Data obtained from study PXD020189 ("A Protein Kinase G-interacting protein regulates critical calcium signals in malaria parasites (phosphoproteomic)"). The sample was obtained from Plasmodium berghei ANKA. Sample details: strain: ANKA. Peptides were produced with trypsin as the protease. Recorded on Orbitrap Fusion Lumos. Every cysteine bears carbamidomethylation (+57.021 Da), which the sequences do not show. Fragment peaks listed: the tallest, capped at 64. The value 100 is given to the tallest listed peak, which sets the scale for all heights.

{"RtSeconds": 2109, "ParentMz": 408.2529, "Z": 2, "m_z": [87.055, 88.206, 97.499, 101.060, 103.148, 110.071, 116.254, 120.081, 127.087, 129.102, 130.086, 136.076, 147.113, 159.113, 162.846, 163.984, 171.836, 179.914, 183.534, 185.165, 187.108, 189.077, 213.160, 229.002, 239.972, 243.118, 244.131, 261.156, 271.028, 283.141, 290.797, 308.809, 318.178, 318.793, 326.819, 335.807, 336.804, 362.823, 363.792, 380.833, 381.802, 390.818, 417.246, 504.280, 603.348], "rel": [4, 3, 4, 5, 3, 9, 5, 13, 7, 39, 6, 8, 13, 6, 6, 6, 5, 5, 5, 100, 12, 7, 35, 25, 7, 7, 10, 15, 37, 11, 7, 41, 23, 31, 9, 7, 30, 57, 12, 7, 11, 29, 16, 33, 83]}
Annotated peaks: 147.113 -> y1+ | 261.156 -> y2+ | 318.178 -> y3+ | 417.246 -> y4+ | 504.280 -> y5+ | 603.348 -> y6+ | 213.160 -> b2+ | 129.102 -> y1-H2O+ | 130.086 -> y1-NH3+ | 244.131 -> y2-NH3+ | 185.165 -> a2+ | 159.113 -> int VS-CO | 187.108 -> int VS | 87.055 -> imm. N
Candidate: VIVSVGNK - 0.99
Mods: none; Molecular formula: C36H66N10O11; Monoisotopic mass: 814.4913 Da; Intensity explained: 48%; Bonds covered: 6 of 7